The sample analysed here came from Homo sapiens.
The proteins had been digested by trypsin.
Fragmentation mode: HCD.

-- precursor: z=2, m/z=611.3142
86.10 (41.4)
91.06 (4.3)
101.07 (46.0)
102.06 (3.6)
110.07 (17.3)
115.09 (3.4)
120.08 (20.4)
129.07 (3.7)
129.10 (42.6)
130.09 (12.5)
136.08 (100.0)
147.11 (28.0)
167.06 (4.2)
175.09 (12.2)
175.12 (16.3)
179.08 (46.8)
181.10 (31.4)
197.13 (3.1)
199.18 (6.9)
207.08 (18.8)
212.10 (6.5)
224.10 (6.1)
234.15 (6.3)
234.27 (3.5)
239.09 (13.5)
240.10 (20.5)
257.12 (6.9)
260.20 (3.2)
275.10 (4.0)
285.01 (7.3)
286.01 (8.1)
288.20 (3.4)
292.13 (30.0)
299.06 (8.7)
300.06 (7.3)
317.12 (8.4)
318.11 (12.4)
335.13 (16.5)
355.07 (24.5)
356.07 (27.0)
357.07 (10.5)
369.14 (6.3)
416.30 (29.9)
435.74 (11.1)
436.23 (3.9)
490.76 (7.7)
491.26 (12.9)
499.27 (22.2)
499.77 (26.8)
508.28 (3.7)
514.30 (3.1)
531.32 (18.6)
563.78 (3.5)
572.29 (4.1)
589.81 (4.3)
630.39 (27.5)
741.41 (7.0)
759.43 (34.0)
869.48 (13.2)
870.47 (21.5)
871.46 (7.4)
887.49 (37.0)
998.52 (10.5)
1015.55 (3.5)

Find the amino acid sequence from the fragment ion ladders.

The 2+ precursor at m/z 611.3142 corresponds to a neutral mass of 1220.614 Da.

y series, read from the C-terminus, starting from water plus a proton (19.018):
y1 147.11: +128.09 = K
y2 260.20: +113.09 = L/I
y3 416.30: +156.10 = R
y4 531.32: +115.02 = D
y5 630.39: +99.07 = V
y6 759.43: +129.04 = E
y7 887.49: +128.06 = Q
y8 1015.55: +128.06 = Q
The gap from the last y ion to the whole peptide (MH+) is 206.07, which corresponds to Y with the terminal +43.01

We read the b series from the N-terminus, starting from a proton (1.007):
b1 207.08: +206.07 = Y with the terminal +43.01
b2 335.13: +128.05 = Q

The spectrum matches [+43.0058]-YQQEVDRIK, whose calculated mass is 1220.615 Da. Caveat: nothing in these steps tells L from I.

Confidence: near certain
Annotation: 86.10 [imm L/I] | 101.07 [imm Q] | 102.06 [imm E] | 129.10 [y1-H2O] | 130.09 [y1-NH3] | 136.08 [imm Y] | 147.11 [y1] | 179.08 [a1] | 207.08 [b1] | 257.12 [QQ internal] | 260.20 [y2] | 317.12 [b2-H2O] | 318.11 [b2-NH3] | 335.13 [b2] | 416.30 [y3] | 435.74 [y7-NH3^2] | 499.27 [y8-H2O^2] | 499.77 [y8-NH3^2] | 508.28 [y8^2] | 514.30 [y4-NH3] | 531.32 [y4] | 630.39 [y5] | 759.43 [y6] | 869.48 [y7-H2O] | 870.47 [y7-NH3] | 887.49 [y7] | 998.52 [y8-NH3] | 1015.55 [y8]